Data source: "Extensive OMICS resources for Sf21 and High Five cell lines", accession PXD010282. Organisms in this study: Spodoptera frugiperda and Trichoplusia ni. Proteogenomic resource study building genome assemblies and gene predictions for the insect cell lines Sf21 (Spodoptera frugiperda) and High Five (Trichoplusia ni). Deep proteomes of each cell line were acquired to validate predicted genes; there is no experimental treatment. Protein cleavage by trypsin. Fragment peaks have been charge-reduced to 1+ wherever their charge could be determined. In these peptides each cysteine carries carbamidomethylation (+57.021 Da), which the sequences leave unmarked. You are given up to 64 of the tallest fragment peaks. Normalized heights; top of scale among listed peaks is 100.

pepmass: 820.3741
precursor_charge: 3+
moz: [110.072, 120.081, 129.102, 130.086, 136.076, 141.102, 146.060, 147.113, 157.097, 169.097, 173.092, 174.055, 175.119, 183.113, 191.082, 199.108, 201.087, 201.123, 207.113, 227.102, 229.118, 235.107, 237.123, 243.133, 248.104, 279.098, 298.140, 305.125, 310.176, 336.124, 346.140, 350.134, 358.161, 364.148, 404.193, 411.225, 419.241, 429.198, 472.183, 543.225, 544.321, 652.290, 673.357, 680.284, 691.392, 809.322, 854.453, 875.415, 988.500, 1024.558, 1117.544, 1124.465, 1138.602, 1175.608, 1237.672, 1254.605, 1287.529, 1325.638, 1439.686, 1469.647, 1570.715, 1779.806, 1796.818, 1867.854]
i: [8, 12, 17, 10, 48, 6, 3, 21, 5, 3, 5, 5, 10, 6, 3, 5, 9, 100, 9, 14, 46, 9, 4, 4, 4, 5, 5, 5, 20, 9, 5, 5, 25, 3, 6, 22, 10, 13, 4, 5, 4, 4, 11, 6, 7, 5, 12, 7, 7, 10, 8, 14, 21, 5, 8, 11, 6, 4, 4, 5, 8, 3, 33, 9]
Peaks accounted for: {"immonium H": 110.072, "y1-H2O": 129.102, "y1-NH3": 130.086, "immonium Y": 136.076, "AP-CO internal": 141.102, "y1": 147.113, "AP internal": 169.097, "EA-CO internal": 173.092, "PE-CO internal": 199.108, "EA internal": 201.087, "a2": 201.123, "AY-CO internal": 207.113, "PE internal": 227.102, "b2": 229.118, "AY internal": 235.107, "LE internal": 243.133, "DY internal": 279.098, "APE internal": 298.140, "y2": 310.176, "EAY-H2O internal": 346.140, "b3": 358.161, "EAY internal": 364.148, "y3": 411.225, "b4": 429.198, "PEMN internal": 472.183, "PEMNA internal": 543.225, "y5": 673.357, "PEMNAH internal": 680.284, "y7": 875.415, "y8": 988.500, "y9": 1117.544, "y10": 1254.605, "y11": 1325.638, "y12": 1439.686, "y13": 1570.715, "y15-NH3": 1779.806, "y15": 1796.818, "y16": 1867.854}
Candidates:
#1 DLEAYAPEMNAHEISDYVTYK | secure, 99%
PTMs: none
Calculated monoisotopic mass: 2458.0999 Da
Precursor error: +0.2 ppm
Explained intensity: 74%
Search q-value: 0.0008
Source protein: Hexosyltransferase (LOC118262662, A0A2H1VJ31)
Organism: Spodoptera frugiperda